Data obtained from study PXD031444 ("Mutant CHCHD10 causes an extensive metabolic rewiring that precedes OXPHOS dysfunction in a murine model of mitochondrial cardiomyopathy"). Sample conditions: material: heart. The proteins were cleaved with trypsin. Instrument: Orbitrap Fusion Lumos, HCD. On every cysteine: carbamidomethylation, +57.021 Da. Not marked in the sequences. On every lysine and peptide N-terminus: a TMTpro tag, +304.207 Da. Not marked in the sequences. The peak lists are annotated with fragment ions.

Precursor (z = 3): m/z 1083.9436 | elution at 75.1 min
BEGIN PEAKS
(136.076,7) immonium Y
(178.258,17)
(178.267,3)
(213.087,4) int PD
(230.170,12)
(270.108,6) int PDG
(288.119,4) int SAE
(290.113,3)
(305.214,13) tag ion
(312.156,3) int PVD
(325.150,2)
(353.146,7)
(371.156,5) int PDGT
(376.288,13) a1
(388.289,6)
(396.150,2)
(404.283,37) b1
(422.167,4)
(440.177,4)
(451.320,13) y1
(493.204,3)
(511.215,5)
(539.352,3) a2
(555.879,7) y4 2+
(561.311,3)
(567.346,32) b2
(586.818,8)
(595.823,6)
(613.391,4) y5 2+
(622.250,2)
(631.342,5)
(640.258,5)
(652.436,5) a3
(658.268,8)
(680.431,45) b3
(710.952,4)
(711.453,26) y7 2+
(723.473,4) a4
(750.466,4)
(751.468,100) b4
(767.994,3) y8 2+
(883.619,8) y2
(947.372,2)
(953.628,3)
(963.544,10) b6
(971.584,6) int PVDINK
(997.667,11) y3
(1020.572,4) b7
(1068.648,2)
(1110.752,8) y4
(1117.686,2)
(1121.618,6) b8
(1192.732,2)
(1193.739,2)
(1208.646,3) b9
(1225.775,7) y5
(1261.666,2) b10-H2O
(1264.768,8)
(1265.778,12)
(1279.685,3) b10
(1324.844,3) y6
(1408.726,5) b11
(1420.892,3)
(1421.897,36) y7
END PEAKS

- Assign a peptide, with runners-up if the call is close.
  1. VYLAPDGTSAEYGSIPVDINKK: 99%